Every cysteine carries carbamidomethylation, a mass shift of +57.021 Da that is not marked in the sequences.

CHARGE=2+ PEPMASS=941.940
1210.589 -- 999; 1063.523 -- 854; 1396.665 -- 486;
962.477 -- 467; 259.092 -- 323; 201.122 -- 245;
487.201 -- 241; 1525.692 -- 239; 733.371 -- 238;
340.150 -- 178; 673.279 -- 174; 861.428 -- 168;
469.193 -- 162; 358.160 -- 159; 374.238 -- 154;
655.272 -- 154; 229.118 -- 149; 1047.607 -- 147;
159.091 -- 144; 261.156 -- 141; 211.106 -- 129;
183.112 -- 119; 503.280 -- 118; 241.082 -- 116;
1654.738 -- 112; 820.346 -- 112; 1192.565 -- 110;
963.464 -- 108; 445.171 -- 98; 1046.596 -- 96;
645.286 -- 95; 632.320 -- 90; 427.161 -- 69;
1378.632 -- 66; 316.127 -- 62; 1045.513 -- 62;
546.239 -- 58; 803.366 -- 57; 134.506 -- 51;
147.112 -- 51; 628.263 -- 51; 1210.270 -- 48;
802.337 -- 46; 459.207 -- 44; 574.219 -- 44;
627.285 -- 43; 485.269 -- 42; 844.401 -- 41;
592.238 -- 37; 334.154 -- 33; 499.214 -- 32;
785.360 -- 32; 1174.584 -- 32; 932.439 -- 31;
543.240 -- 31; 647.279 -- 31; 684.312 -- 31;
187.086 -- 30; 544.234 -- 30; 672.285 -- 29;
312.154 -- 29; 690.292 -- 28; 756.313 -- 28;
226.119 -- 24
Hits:
  EVEEWFTTQTEELNK | 0.99
Formula: C83H123N19O31; Share of listed intensity explained: 81%; Cleavages seen: 13 of 14; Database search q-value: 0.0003; Stretches of unproven order: E1-V2
Assignments: 147.112 is y1 | 261.156 is y2 | 374.238 is y3 | 503.280 is y4 | 632.320 is y5 | 733.371 is y6 | 861.428 is y7 | 962.477 is y8 | 1063.523 is y9 | 1210.589 is y10 | 1396.665 is y11 | 1654.738 is y13 | 229.118 is b2 | 358.160 is b3 | 487.201 is b4 | 673.279 is b5 | 820.346 is b6 | 485.269 is y4-H2O | 844.401 is y7-NH3 | 1045.513 is y9-H2O | 211.106 is b2-H2O | 340.150 is b3-H2O | 469.193 is b4-H2O | 655.272 is b5-H2O | 802.337 is b6-H2O | 201.122 is a2 | 459.207 is a4 | 645.286 is a5 | 241.082 is int(EE-H2O) | 259.092 is int(EE) | 316.127 is int(EW) | 334.154 is int(WF) | 427.161 is int(EEW-H2O) | 445.171 is int(EEW) | 544.234 is int(VEEW) | 592.238 is int(EEWF) | 159.091 is W immonium

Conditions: The sample: strain: C57BL/6J; material: feces; treatment: 20% casein protein diet. Protein digestion was performed with trypsin. Precursors were fragmented using HCD; instrument: Q Exactive HF.